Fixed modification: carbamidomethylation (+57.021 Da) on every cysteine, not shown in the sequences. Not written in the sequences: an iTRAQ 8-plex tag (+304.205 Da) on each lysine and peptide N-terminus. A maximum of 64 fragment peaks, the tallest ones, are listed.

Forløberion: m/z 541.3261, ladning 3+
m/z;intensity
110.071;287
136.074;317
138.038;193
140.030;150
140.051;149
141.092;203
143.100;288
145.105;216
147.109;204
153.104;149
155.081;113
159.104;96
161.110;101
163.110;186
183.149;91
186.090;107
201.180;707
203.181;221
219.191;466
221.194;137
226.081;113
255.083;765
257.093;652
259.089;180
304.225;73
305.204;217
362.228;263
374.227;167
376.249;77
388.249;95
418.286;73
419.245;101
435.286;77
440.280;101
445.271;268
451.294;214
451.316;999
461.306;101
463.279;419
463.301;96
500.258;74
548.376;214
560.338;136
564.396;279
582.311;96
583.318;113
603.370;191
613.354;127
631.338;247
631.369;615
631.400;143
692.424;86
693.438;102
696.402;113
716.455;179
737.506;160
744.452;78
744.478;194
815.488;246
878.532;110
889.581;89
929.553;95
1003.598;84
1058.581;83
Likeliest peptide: GTPALANEIK, probability 99%
PTMs: only the fixed ones
Theoretical neutral mass: 1620.9660 Da
Precursor error: -5.9 ppm
Precursor neutral mass: 1620.956 Da
Order taken from the database: none
Explained peaks: b1 = 362.228 | a2 = 435.286 | b2-H2O = 445.271 | y1 = 451.316 | b2 = 463.279 | b3 = 560.338 | y2 = 564.396 | a4 = 603.370 | b4-H2O = 613.354 | b4 = 631.369 | y3 = 693.438 | a5 = 716.455 | b5 = 744.452 | b6 = 815.488 | y5 = 878.532 | b7 = 929.553 | b8 = 1058.581

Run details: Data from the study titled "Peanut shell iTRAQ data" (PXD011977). Species of origin: Arachis hypogaea. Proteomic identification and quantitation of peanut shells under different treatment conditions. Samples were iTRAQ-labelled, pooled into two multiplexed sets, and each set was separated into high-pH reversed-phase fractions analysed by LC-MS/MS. Conditions of this sample: run type: fraction series; material: shell; extract: high-pH reversed-phase peptide fraction; itraq channels: mixed treatment conditions. The digest was prepared with trypsin. Data were collected on TripleTOF 5600.